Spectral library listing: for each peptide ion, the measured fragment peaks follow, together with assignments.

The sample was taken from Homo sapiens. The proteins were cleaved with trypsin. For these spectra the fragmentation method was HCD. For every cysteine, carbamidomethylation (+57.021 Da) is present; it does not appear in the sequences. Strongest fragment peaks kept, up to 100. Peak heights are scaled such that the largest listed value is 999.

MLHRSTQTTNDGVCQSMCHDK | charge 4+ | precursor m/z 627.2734
172.116(162);
178.065(104);
217.137(495) (a2);
245.132(89) (b2);
258.145(112);
262.140(142) (y2);
287.098(105) (internal NDG);
289.096(135) (internal CQ);
323.668(156);
376.221(169);
382.192(112) (b3);
399.199(290) (y3);
427.720(121) (b7²⁺);
446.548(162);
469.239(98) (b8-H2O²⁺);
470.179(183);
493.894(260);
499.570(208);
504.314(351);
509.273(82);
515.682(89);
516.180(94);
519.763(87) (b9-H2O²⁺);
520.261(99) (b9-H2O²⁺ isotope);
524.690(97) (y8-NH3²⁺);
527.250(98);
531.240(115);
533.199(238) (y8²⁺);
534.773(146);
536.581(270);
541.232(90);
549.752(268);
550.302(208);
550.625(275);
559.225(361) (y4);
569.577(94);
577.284(102);
577.828(291);
578.599(87);
580.926(82);
581.269(83);
585.791(222) (b10²⁺);
589.304(169);
590.266(92);
603.303(615);
608.933(107);
610.319(280);
611.751(84);
618.779(97);
621.100(83);
621.542(90);
621.656(149);
622.781(326);
623.032(369);
623.655(91);
625.658(209);
631.198(120);
643.303(306) (b11²⁺);
654.299(115);
655.615(89);
655.951(178);
656.293(112);
662.808(160) (b12-H2O²⁺);
663.305(308) (b12-NH3²⁺);
671.813(999) (b12²⁺);
681.358(121);
690.271(309) (y5);
699.341(92);
707.348(156);
721.347(245) (b13²⁺);
726.365(120) (b6);
738.378(534);
740.335(219);
740.838(243);
777.302(918) (y6);
779.297(171);
791.401(147);
804.372(142);
840.426(147);
854.434(331) (b7);
868.422(128);
883.942(89);
887.356(128) (y7-H2O);
888.339(460) (y7-NH3);
898.410(365);
905.363(369) (y7);
919.290(121);
932.468(457);
982.919(99);
1009.446(130);
1026.486(83);
1030.359(99);
1038.509(218) (b9-H2O);
1048.369(196) (y8-NH3);
1050.376(86);
1065.392(956) (y8);
1067.387(261);
1098.488(108);
1221.480(117) (y10);
1342.621(117) (b12)
Confidence: 99%

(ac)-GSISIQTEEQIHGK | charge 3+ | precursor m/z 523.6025
101.072(368) (immonium Q);
102.056(187) (immonium E);
110.072(479) (immonium H);
111.056(39);
113.071(81);
120.081(148);
128.107(173);
129.066(96);
129.102(389) (y1-H2O);
130.050(73);
130.086(137) (y1-NH3);
136.076(213);
141.066(461);
145.061(30);
147.077(40);
147.113(146) (y1);
151.051(137);
155.082(31);
155.118(84);
159.077(276) (a2);
167.081(32);
169.061(302) (b2-H2O);
173.129(999) (internal SI-CO);
175.120(137);
183.113(99) (internal SI-H2O);
185.092(85);
186.087(44);
186.124(94) (y2-H2O);
187.072(337) (b2);
187.108(74) (y2-NH3);
195.089(138) (internal HG);
201.124(385) (internal SI);
203.104(40) (internal TE-CO);
204.135(391) (y2);
210.026(84);
212.103(95) (internal QT-H2O);
213.087(83) (internal TE-H2O);
223.156(37) (internal IH-CO);
226.119(34);
226.419(28);
230.114(34) (internal QT);
231.098(72) (internal TE);
235.120(31);
236.141(33);
240.098(84) (internal EQ-H2O);
240.135(42);
241.083(33);
242.150(95) (internal IQ);
251.150(112) (internal IH);
254.151(125);
258.108(74) (internal EQ);
258.144(31);
264.134(30);
270.145(44);
272.165(33) (a3);
282.146(159) (b3-H2O);
299.063(39);
300.063(95);
300.156(35) (b3);
301.059(163);
303.057(37);
323.137(31);
323.182(112) (y3-H2O);
324.124(31);
329.181(45) (internal SIQ);
341.194(666) (y3);
351.167(92);
369.179(244) (b4-H2O);
370.178(29);
387.188(80) (b4);
454.277(128) (y4);
462.244(29);
470.186(30);
478.280(29);
488.200(103) (internal QTEE);
490.254(29);
507.905(28);
517.755(98);
526.264(165) (y9-H2O²⁺);
565.316(35) (y5-NH3);
566.298(31);
582.335(88) (y5);
598.249(30);
599.238(36);
601.278(34);
635.845(34);
693.366(95) (y6-H2O);
694.332(30);
700.365(37);
711.381(200) (y6);
738.347(38);
821.375(32);
822.404(87) (y7-H2O);
840.420(154) (y7);
923.445(34);
924.469(28);
941.468(316) (y8);
1051.506(29);
1052.508(173) (y9-NH3);
1069.545(35)
Confidence: 99%

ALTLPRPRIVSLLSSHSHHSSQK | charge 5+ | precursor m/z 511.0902
183.150(107);
185.129(57) (b2);
187.108(105);
187.144(95);
201.124(103);
211.144(52);
225.099(119);
260.197(128);
293.652(44) (y5²⁺);
310.176(55);
316.485(51) (y8³⁺);
362.207(58) (y3);
405.698(43) (y7²⁺);
406.198(43) (y7²⁺ isotope);
407.228(378);
415.254(999);
432.282(300);
449.234(234) (y4);
453.741(57);
454.243(153);
465.223(43) (y8-H2O²⁺);
474.226(145) (y8²⁺);
478.303(138) (b5-H2O);
499.747(39);
503.888(41);
506.246(109);
507.492(139) (precursor-H2O⁵⁺);
507.691(148) (precursor-NH3⁵⁺);
517.741(141) (y9²⁺);
518.235(44);
520.317(129);
552.250(75) (y10-H2O²⁺);
553.262(42);
561.259(362) (y10²⁺);
565.812(346);
566.272(57);
567.301(39);
568.290(39) (y5-H2O);
572.634(102);
572.828(39);
573.328(52);
575.279(245);
579.316(45);
579.978(44);
583.572(50);
583.823(246);
584.075(113);
586.296(163) (y5);
588.078(169);
588.329(416);
592.580(660);
592.832(777);
594.386(39);
599.323(41);
602.880(472) (b11²⁺);
612.346(117);
615.350(142);
616.354(169);
616.601(164);
616.848(52);
617.803(123) (y11²⁺);
620.849(241);
621.102(433);
624.405(43);
643.352(46);
645.426(442);
646.718(55);
655.827(51);
659.423(668) (b12²⁺);
679.870(50);
680.356(43);
680.849(98);
683.374(215);
699.063(40);
701.387(60);
701.953(55);
710.940(52);
715.962(180) (b13²⁺);
723.359(110) (y6);
732.071(48);
741.408(45);
750.480(41) (b14-H2O²⁺);
750.970(57) (b14-NH3²⁺);
772.929(44);
775.398(42);
776.905(61);
779.454(122);
785.418(109);
796.471(72);
810.390(230) (y7);
818.446(111);
858.449(61);
858.958(118);
871.428(102);
891.513(41);
892.522(56);
893.538(42);
906.047(44) (b17-H2O²⁺);
906.535(53) (b17-NH3²⁺);
907.487(52)
Confidence: 99%

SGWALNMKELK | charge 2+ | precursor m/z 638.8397
101.071(18);
117.066(34) (a2);
129.102(210) (y1-H2O);
130.065(63);
130.087(118) (y1-NH3);
132.080(16);
136.075(14);
145.060(43) (b2);
147.113(232) (y1);
159.092(999) (immonium W);
175.119(45);
185.128(18) (internal AL);
187.087(139);
197.128(18);
201.087(36);
201.122(16);
210.004(63);
214.082(18);
228.134(16) (internal LN);
230.128(29) (internal WA-CO);
242.150(120);
244.110(51) (internal GW);
255.149(29);
258.124(67) (internal WA);
260.197(312) (y2);
272.175(55);
285.120(52);
288.201(30);
299.171(37) (internal ALN);
302.372(19);
313.129(17) (b3-H2O);
315.137(38);
329.109(17);
331.140(505) (b3);
332.139(52);
357.159(16);
371.230(76) (y3-H2O);
374.182(46) (a4);
377.254(35);
384.165(14) (b4-H2O);
389.239(83) (y3);
399.201(17);
402.177(354) (b4);
430.213(15) (internal ALNM);
438.254(53) (y7²⁺);
454.289(69);
461.263(15);
470.241(36);
473.774(134) (y8²⁺);
475.298(17);
482.801(29);
487.266(63) (a5);
497.249(13) (b5-H2O);
500.353(35);
503.229(42) (internal NMKE);
515.262(66) (b5);
517.336(100) (y4);
518.309(13);
558.303(89) (y9-NH3²⁺);
566.813(300) (y9²⁺);
588.385(17);
595.324(138) (y10²⁺);
601.325(67);
612.278(30) (b6-NH3);
616.311(80);
629.319(38);
629.843(62);
630.328(90) (precursor-NH3²⁺);
648.373(104) (y5);
687.354(52);
719.419(42);
729.394(38);
743.319(16) (b7-NH3);
745.395(76) (y6-NH3);
748.385(66);
753.500(79);
760.344(31) (b7);
762.420(466) (y6);
800.434(54);
801.426(14);
810.517(32);
819.420(28);
820.454(85);
857.490(17) (y7-H2O);
858.475(45) (y7-NH3);
875.503(540) (y7);
907.578(80);
921.516(114);
929.503(51);
946.539(685) (y8);
964.590(37);
991.491(13);
999.469(40) (b9-H2O);
1000.460(15) (b9-NH3);
1017.482(198) (b9);
1034.600(48);
1078.640(29);
1130.574(96) (b10);
1132.615(45) (y9);
1201.638(58)
Confidence: 99%